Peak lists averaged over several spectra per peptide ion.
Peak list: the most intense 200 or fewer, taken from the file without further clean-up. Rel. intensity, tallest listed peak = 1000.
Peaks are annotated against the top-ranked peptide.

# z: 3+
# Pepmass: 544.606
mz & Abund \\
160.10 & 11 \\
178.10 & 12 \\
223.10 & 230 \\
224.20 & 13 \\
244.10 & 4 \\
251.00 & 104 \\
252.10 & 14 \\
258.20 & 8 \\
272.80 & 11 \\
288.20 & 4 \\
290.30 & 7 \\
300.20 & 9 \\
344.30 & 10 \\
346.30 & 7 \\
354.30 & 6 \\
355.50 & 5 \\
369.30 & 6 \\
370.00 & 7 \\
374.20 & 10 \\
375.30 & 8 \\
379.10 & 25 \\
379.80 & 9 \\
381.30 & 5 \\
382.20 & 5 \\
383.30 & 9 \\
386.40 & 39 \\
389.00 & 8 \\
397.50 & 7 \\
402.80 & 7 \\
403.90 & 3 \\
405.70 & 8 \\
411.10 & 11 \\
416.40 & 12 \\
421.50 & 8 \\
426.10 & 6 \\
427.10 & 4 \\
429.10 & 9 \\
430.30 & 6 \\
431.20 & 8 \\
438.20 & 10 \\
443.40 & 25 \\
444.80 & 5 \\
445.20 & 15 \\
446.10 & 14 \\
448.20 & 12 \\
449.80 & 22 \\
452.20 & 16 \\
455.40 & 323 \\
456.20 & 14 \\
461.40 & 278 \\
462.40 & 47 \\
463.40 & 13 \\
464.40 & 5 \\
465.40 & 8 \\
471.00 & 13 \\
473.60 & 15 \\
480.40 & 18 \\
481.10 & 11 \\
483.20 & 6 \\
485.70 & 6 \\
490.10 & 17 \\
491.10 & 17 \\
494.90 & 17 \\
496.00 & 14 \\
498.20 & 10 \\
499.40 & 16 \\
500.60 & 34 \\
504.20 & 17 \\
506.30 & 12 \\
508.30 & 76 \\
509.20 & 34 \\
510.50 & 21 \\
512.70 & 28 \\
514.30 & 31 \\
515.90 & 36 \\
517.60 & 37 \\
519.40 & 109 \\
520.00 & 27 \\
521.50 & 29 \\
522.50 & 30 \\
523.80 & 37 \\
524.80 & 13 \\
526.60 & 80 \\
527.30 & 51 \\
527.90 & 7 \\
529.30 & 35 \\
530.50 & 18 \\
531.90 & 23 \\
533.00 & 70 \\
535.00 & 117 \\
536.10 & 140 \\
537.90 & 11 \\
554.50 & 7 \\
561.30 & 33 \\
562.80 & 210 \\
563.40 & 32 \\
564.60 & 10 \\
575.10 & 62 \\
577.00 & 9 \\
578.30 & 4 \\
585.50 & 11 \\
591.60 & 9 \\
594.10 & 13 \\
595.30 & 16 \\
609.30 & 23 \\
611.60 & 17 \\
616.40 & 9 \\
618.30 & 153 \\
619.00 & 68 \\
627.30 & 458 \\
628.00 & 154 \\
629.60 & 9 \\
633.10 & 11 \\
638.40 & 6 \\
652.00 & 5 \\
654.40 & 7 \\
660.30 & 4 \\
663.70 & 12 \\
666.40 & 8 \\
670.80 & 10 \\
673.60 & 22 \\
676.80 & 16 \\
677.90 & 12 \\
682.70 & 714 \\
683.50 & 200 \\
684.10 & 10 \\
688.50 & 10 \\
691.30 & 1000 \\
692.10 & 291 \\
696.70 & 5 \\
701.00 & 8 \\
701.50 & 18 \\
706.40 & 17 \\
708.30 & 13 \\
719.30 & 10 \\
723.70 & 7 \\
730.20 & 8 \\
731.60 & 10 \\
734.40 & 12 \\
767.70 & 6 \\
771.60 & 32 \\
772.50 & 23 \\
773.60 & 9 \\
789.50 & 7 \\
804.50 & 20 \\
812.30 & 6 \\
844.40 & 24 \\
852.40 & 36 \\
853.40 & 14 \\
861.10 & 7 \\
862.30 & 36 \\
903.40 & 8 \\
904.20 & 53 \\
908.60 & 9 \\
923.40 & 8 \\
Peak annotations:
691.30: y12^2+
682.70: y12-H2O^2+
627.30: y11^2+
461.40: y12^3+
223.10: a2
562.80: y10^2+
618.30: y11-H2O^2+
536.10: b9^2+
519.40: y9^2+
251.00: b2
508.30: b4
386.40: y7^2+
509.20: b4 isotope
561.30: y5
771.60: y7
379.10: b3
Top hit: SYQESEHPIVSSIR
Estimated confidence: very high, 99%
Calculated monoisotopic mass: 1630.7951 Da; Intensity explained: 53%; Cleavages seen: 6 of 13; Source protein: Mitochondrial import inner membrane translocase subunit tim44 (tim44, O60084); Protein positions: 234-247; Taxon: Schizosaccharomyces pombe; Order not shown by the fragments: S1-Y2, E6-H7, P8-I9, V10-R14

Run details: The biological source of the sample is Schizosaccharomyces pombe. The peptide ions were fragmented by CID. Low-resolution MS/MS; allow 0.5 m/z on fragment masses.